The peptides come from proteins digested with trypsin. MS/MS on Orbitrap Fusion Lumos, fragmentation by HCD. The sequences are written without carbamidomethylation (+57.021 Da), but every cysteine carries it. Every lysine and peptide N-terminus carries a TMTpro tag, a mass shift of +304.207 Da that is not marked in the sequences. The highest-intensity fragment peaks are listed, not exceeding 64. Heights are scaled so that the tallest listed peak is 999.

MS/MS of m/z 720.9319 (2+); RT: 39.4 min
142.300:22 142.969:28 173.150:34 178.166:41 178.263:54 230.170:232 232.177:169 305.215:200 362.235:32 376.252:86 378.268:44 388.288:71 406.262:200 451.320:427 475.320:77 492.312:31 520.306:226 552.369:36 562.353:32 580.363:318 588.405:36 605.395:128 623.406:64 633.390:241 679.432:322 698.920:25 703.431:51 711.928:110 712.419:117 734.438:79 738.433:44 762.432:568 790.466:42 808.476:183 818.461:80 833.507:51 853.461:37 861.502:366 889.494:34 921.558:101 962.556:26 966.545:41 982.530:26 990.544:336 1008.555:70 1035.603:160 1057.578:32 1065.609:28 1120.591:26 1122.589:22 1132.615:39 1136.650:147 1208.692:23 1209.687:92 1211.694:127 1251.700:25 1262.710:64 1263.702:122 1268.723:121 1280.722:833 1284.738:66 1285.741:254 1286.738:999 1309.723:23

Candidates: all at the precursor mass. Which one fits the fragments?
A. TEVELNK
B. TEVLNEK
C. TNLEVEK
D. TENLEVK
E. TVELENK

C fits best.

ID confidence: 99%
Peak identities: [(451.320, "y1"), (580.363, "y2"), (679.432, "y3"), (808.476, "y4"), (921.558, "y5"), (1035.603, "y6"), (406.262, "b1"), (520.306, "b2"), (633.390, "b3"), (762.432, "b4"), (861.502, "b5"), (990.544, "b6"), (562.353, "y2-H2O"), (790.466, "y4-H2O"), (378.268, "a1"), (492.312, "a2"), (605.395, "a3"), (734.438, "a4"), (833.507, "a5"), (962.556, "a6"), (711.928, "parent-H2O++"), (712.419, "parent-NH3++"), (305.215, "tag ion")]